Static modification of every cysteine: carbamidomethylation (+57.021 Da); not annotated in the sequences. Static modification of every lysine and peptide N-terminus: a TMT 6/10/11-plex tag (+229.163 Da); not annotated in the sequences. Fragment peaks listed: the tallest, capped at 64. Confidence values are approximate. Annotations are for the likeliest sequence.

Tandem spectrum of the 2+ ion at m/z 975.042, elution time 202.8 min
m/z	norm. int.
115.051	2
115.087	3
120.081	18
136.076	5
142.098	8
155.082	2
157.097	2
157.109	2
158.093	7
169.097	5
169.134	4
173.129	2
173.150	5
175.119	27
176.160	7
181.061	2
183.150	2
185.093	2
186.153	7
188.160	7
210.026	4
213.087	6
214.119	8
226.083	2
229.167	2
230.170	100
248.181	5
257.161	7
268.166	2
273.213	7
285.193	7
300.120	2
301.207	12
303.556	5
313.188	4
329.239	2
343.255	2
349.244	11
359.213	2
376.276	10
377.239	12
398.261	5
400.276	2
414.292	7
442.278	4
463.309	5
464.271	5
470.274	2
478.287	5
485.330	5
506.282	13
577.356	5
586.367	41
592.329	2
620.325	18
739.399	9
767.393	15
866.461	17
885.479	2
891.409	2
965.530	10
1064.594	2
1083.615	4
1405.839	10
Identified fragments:
115.051	int GG
120.081	F immonium
157.097	int VG
157.109	y1-H2O+
158.093	y1-NH3+
175.119	y1+
185.093	int SP
213.087	int PD
214.119	int VGG
230.170	whole tag
257.161	y2-NH3+
300.120	int SPD
313.188	int VGGV
349.244	a1+
377.239	b1+
470.274	y5-NH3+
478.287	a2+
506.282	b2+
586.367	y6+
592.329	a3+
620.325	b3+
739.399	a4+
767.393	b4+
866.461	b5+
885.479	y9+
965.530	b6+
1064.594	b7+
1083.615	y11+
Best hit: FENFVVVSPDVGGVVR, very strong
Modifications: only the fixed ones
Molecular formula: C87[13C]4H142N21[15N]O25
Calculated mass: 1948.0621 Da
Matched intensity: 67%
Backbone bonds with an ion: 9 of 15
Precursor neutral mass: 1948.069 Da
Stretches of unproven order: S8-D10, V11-V15

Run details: Proteins were digested with trypsin. Tandem mass spectra were obtained on Q Exactive HF by means of HCD fragmentation.